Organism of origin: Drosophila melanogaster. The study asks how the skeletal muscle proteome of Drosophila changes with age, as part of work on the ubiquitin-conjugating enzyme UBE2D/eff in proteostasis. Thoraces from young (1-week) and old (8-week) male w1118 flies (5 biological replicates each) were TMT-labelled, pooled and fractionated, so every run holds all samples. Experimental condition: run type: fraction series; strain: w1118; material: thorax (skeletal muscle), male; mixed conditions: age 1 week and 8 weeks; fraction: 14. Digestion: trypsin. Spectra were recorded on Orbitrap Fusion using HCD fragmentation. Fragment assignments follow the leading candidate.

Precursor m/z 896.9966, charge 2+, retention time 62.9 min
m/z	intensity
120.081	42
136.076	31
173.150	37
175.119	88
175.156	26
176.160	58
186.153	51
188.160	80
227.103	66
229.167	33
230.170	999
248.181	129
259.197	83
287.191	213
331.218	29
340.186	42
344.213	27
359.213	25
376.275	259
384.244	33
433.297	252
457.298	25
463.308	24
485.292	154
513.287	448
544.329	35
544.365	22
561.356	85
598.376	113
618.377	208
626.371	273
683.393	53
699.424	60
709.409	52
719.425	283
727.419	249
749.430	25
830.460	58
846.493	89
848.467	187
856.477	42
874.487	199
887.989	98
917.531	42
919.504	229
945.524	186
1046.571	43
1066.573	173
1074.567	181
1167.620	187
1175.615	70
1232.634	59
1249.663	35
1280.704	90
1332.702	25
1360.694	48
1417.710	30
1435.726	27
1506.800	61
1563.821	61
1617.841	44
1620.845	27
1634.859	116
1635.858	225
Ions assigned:
intact tag	230.17
b(3)	513.29
y(5)	719.43
b(4)	626.37
y(1)	376.28
y(2)	433.30
b(5)	727.42
y(7)	919.50
b(1)	287.19
y(4)	618.38
b(6)	874.49
y(9)	1167.62
y(6)	848.47
b(7)	945.52
b(8)	1074.57
y(8)	1066.57
a(3)	485.29
a(4)	598.38
precursor-H2O(2+)	887.99
y(10)	1280.70
a(6)	846.49
y(3)	561.36
a(1)	259.20
b(9)	1175.62
internal-PE	227.10
y(12)	1506.80
a(5)	699.42
b(10)	1232.63
y(6)-H2O	830.46
b(5)-H2O	709.41
b(11)	1360.69
a(8)	1046.57
internal-PEL	340.19
immonium F	120.08
b(6)-H2O	856.48
a(7)	917.53
y(3)-NH3	544.33
b(2)	384.24
b(12)	1417.71
a(11)	1332.70
Rank 1: (tmt)-GPELTFAETGQGK(tmt)
Match probability: 99%
Modified residues: a TMT 6/10/11-plex tag on the N-terminus and a TMT 6/10/11-plex tag on K13
Elemental formula: C74[13C]8H131N17[15N]2O25
Theoretical neutral mass: 1791.9773 Da
Error: +0.8 ppm
Share of listed intensity explained: 82%
Bond coverage: 12 of 12
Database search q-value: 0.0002
From protein: Axotactin (axo, M9PE65)
Location: 230-242
Organism: Drosophila melanogaster
Precursor neutral mass: 1791.979 Da